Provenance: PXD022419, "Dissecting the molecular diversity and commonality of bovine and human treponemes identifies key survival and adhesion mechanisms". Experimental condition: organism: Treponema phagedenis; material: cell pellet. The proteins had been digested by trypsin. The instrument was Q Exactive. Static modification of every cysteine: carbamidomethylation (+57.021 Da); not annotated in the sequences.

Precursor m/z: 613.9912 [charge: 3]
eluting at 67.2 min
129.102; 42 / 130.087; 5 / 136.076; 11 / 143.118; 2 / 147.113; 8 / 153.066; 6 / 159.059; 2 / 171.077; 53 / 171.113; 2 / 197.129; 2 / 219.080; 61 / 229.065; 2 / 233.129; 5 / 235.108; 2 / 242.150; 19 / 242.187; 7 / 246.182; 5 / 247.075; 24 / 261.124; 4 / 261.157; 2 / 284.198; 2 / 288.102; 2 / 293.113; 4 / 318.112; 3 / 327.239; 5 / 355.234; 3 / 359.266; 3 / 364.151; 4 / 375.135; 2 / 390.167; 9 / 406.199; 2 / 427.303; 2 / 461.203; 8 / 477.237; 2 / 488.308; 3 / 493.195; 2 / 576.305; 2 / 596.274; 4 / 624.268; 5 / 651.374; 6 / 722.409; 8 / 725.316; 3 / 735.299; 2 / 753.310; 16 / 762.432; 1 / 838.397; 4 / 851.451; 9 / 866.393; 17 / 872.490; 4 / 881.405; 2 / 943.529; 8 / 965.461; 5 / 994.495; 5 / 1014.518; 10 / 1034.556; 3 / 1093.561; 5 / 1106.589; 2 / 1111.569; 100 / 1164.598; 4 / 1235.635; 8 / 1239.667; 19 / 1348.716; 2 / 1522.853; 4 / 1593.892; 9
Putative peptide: DMAGLLKPYEAYELVK - almost certain, 99%
Modifications: none | Theoretical neutral mass: 1838.9488 Da | Error: +1.6 ppm | Explained intensity: 74% | From protein: Oxaloacetate decarboxylase alpha chain (oadA, A0A0B7GW12) | Position in protein: 175-190
Peak identities: 147.113 = y(1) | 246.182 = y(2) | 359.266 = y(3) | 488.308 = y(4) | 651.374 = y(5) | 722.409 = y(6) | 851.451 = y(7) | 1014.518 = y(8) | 1111.569 = y(9) | 1239.667 = y(10) | 1522.853 = y(13) | 1593.892 = y(14) | 247.075 = b(2) | 318.112 = b(3) | 375.135 = b(4) | 129.102 = y(1)-H2O | 130.087 = y(1)-NH3 | 1093.561 = y(9)-H2O | 229.065 = b(2)-H2O | 219.080 = a(2) | 143.118 = int(GL-CO) | 171.113 = int(GL) | 233.129 = int(PY-CO) | 235.108 = int(AY) | 242.150 = int(AGL) | 242.187 = int(LK) | 261.124 = int(PY) | 284.198 = int(GLL) | 293.113 = int(YE) | 355.234 = int(AGLL) | 364.151 = int(YEA) | 390.167 = int(PYE) | 406.199 = int(YEL) | 461.203 = int(PYEA) | 477.237 = int(AYEL) | 493.195 = int(EAYE) | 624.268 = int(PYEAY) | 753.310 = int(PYEAYE) | 136.076 = Y immonium